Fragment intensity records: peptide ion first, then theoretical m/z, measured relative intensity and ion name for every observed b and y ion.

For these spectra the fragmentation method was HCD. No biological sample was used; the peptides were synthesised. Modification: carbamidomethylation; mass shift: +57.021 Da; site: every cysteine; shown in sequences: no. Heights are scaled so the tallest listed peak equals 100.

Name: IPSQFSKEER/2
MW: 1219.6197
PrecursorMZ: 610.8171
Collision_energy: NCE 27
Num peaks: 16
175.119 4 y1
211.144 5 b2
304.162 11 y2
426.235 2 b4
433.204 2 y3
462.233 2 y7^2
505.749 13 y8^2
554.275 100 y9^2
561.299 2 y4
648.331 7 y5
795.400 10 y6
917.473 4 b8
923.458 4 y7
1010.490 19 y8
1046.515 1 b9
1107.543 6 y9

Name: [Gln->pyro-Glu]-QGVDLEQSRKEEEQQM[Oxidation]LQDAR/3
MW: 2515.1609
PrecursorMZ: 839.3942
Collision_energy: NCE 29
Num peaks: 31
175.119 8 y1
246.156 51 y2
268.129 5 b3
361.183 6 y3
383.156 28 b4
489.242 8 y4
496.240 10 b5
503.243 1 y8^2
602.326 10 y5
625.283 5 b6
627.310 7 b11^2
691.831 6 b12^2
749.361 9 y6
756.352 6 b13^2
820.382 6 b14^2
838.905 100 y13^2
840.373 3 b8
877.420 7 y7
882.421 6 y14^2
884.411 6 b15^2
946.450 11 y15^2
957.929 2 b16^2
996.474 4 b9
1005.478 4 y8
1010.971 7 y16^2
1067.513 2 y17^2
1124.569 2 b10
1134.521 3 y9
1136.013 13 b19^2
1253.612 2 b11
1263.563 3 y10

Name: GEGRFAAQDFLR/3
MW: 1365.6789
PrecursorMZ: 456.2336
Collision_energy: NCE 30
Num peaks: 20
175.119 23 y1
187.071 20 b2
244.093 5 b3
288.203 19 y2
309.653 3 b6^2
345.172 7 b7^2
400.194 9 b4
435.271 47 y3
466.715 2 b9^2
547.262 6 b5
550.298 82 y4
562.304 2 y9^2
590.815 100 y10^2
618.299 29 b6
655.336 3 y11^2
678.357 39 y5
689.337 38 b7
749.394 11 y6
817.395 2 b8
932.422 3 b9

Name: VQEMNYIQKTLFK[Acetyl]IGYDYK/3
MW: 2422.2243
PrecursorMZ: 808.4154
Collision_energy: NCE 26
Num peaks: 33
147.113 5 y1
228.134 41 b2
310.176 21 y2
357.177 16 b3
425.203 5 y3
464.742 1 y7^2
488.217 3 b4
538.277 7 y8^2
588.266 4 y4
618.308 6 b10^2
645.288 30 y5
709.390 6 y11^2
758.372 24 y6
765.324 4 b6
773.419 5 y12^2
829.961 12 y13^2
833.437 4 b13^2
878.408 3 b7
911.493 13 y14^2
928.477 15 y7
968.514 24 y15^2
1006.466 3 b8
1034.035 29 y16^2
1075.546 34 y8
1098.556 100 y17^2
1162.585 7 y18^2
1188.630 8 y9
1235.609 1 b10
1289.678 7 y10
1348.693 3 b11
1417.773 4 y11
1495.761 1 b12
1545.831 2 y12

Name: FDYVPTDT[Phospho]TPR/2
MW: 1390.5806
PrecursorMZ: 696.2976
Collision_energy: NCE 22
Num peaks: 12
263.103 5 b2
272.172 5 y2
426.166 46 b3
434.184 10 y7^2
483.718 2 y8^2
525.234 21 b4
554.233 2 y4
565.250 2 y9^2
669.260 1 y5
867.361 100 y7
966.429 6 y8
1129.493 3 y9

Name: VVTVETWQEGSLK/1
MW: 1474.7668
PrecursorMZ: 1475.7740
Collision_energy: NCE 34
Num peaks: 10
147.113 22 y1
300.192 69 b3
404.250 89 y4
528.303 32 b5
533.293 100 y5
629.350 43 b6
661.352 68 y6
847.431 82 y7
948.479 59 y8
1077.521 59 y9

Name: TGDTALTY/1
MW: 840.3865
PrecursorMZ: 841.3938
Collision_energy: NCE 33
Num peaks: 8
159.076 10 b2
182.081 11 y1
274.103 92 b3
283.129 31 y2
375.151 58 b4
446.188 100 b5
559.272 45 b6
660.320 15 b7

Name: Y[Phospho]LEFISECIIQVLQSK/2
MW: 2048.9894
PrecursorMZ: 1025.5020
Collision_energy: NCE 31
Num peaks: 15
234.145 27 y2
357.121 94 b2
362.203 21 y3
475.287 41 y4
486.164 47 b3
574.356 21 y5
633.232 25 b4
702.414 27 y6
746.316 7 b5
815.499 30 y7
1088.613 32 y9
1217.656 20 y10
1304.688 100 y11
1417.772 25 y12
1564.840 10 y13

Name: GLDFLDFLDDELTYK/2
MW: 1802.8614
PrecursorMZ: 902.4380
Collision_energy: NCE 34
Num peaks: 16
147.113 26 y1
171.113 25 b2
286.140 100 b3
310.176 12 y2
411.224 26 y3
433.208 29 b4
524.308 14 y4
546.292 4 b5
653.350 14 y5
686.338 3 y11^2
768.377 20 y6
883.404 27 y7
996.488 46 y8
1143.557 23 y9
1258.584 85 y10
1371.668 20 y11

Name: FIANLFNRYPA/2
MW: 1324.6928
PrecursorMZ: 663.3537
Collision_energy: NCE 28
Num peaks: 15
187.108 100 y2
261.160 44 b2
332.197 17 b3
350.171 8 y3
446.240 22 b4
488.772 10 b8^2
506.272 12 y4
559.324 15 b5
620.315 32 y5
706.392 3 b6
767.383 81 y6
880.468 30 y7
976.536 18 b8
994.510 62 y8
1139.600 33 b9

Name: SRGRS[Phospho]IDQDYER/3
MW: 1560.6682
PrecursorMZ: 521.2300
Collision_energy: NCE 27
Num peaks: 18
122.574 1 b2^2
175.119 24 y1
229.135 5 b4^2
244.140 6 b2
304.162 6 y2
312.634 24 b5^2
369.176 3 b6^2
426.690 100 b7^2
467.225 35 y3
490.719 14 b8^2
548.233 38 b9^2
582.252 15 y4
629.764 5 b10^2
659.775 15 y10^2
694.286 25 b11^2
710.310 60 y5
825.337 24 y6
938.421 15 y7

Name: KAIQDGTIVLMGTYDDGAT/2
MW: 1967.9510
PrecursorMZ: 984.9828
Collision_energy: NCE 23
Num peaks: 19
120.066 6 y1
556.309 7 b5
641.241 17 y6
664.866 11 b13^2
714.378 8 b7
742.289 11 y7
799.310 29 y8
827.462 38 b8
861.424 11 b16^2
889.935 26 b17^2
925.454 39 b18^2
926.531 100 b9
930.351 35 y9
1039.615 54 b10
1043.435 38 y10
1142.503 14 y11
1170.655 65 b11
1227.677 11 b12
1328.724 9 b13

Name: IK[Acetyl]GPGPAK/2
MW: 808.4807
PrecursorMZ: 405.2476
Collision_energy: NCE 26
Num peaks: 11
147.113 10 y1
284.197 25 b2
315.203 5 y3
341.218 4 b3
348.706 12 y7^2
372.224 4 y4
469.277 10 y5
495.293 6 b5
526.298 100 y6
663.382 5 b7
696.404 49 y7

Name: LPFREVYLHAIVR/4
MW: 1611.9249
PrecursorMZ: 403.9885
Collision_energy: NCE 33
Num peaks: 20
175.119 19 y1
211.144 1 b2
274.187 10 y2
298.187 49 y5^2
322.182 3 b5^2
354.729 5 y6^2
387.271 33 y3
419.247 3 y10^3
436.261 2 y7^2
453.248 2 b7^2
458.309 100 y4
468.270 20 y11^3
500.621 51 y12^3
595.367 52 y5
628.367 3 y10^2
701.901 6 y11^2
708.452 9 y6
742.425 1 b6
871.515 3 y7
905.488 42 b7